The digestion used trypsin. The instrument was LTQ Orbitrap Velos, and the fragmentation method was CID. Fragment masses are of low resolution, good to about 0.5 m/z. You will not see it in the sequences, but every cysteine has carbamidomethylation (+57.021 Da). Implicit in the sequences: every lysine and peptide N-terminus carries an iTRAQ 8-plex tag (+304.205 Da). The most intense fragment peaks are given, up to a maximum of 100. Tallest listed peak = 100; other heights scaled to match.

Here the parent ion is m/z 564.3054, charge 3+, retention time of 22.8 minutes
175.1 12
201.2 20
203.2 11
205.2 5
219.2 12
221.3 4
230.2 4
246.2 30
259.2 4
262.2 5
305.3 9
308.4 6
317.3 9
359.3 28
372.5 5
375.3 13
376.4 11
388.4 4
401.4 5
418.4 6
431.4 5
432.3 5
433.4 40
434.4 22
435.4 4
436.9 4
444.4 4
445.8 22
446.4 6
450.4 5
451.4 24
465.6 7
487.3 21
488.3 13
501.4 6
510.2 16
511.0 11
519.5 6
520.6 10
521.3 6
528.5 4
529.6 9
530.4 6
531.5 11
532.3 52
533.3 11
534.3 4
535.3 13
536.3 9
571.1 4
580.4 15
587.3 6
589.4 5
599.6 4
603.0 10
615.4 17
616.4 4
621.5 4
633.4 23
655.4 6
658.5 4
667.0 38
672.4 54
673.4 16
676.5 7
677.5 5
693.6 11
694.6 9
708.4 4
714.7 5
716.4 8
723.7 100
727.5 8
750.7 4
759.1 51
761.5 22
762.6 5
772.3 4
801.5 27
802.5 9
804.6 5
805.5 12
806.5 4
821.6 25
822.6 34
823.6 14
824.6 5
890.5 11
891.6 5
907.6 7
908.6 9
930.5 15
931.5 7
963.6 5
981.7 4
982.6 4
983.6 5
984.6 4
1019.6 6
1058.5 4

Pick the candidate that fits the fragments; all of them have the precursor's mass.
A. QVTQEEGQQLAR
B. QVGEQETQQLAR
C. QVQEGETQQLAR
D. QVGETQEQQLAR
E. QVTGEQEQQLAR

A

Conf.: near certain, 99%
Assignments:
m/z 175.1: y1
m/z 246.2: y2
m/z 359.3: y3
m/z 401.4: y7²⁺
m/z 433.4: b1
m/z 487.3: y4
m/z 510.2: b6²⁺
m/z 532.3: b2
m/z 533.3: b2 13C
m/z 580.4: y10²⁺
m/z 603.0: b8²⁺
m/z 615.4: y5
m/z 616.4: y5 13C
m/z 633.4: b3
m/z 667.0: b9²⁺
m/z 672.4: y6
m/z 673.4: y6 13C
m/z 723.7: b10²⁺
m/z 759.1: b11²⁺
m/z 761.5: b4
m/z 762.6: b4 13C
m/z 801.5: y7
m/z 802.5: y7 13C
m/z 890.5: b5
m/z 891.6: b5 13C
m/z 930.5: y8
m/z 931.5: y8 13C
m/z 1019.6: b6